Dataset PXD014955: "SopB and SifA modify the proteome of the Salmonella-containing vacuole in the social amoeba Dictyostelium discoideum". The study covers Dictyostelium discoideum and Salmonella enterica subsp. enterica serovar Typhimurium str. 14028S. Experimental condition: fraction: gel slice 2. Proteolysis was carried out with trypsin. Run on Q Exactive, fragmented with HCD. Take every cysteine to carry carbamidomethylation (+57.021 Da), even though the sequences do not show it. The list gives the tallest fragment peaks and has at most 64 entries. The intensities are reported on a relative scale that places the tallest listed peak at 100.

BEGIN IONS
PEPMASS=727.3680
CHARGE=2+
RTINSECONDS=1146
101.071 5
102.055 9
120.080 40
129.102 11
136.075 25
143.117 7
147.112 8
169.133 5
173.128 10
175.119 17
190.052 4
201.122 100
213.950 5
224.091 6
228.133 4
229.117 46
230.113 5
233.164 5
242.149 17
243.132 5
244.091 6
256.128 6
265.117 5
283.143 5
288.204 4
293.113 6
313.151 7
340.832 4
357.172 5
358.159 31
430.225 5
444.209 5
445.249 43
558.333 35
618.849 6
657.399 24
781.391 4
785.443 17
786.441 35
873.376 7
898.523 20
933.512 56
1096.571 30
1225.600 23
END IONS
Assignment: DIEYFEVIGGGVR
How sure: 0.99
Modified residues: none; Error: -2.4 ppm; Backbone bonds with an ion: 8 of 12; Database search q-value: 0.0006; Protein: Luminal-binding protein 1 (bip1-1, Q556U6); Position in protein: 368-380; Precursor neutral mass: 1452.721 Da; Order not fixed by the main ion series: D1-I2, G9-V12
Peak identities:
- 201.12: a2
- 933.51: y9
- 229.12: b2
- 445.25: y5
- 120.08: immonium F
- 786.44: y8
- 558.33: y6
- 358.16: b3
- 1096.57: y10
- 136.08: immonium Y
- 657.40: y7
- 175.12: y1
- 102.06: immonium E
- 293.11: internal-EY
- 243.13: internal-IE
- 265.12: internal-EY-CO
- 228.13: internal-IGG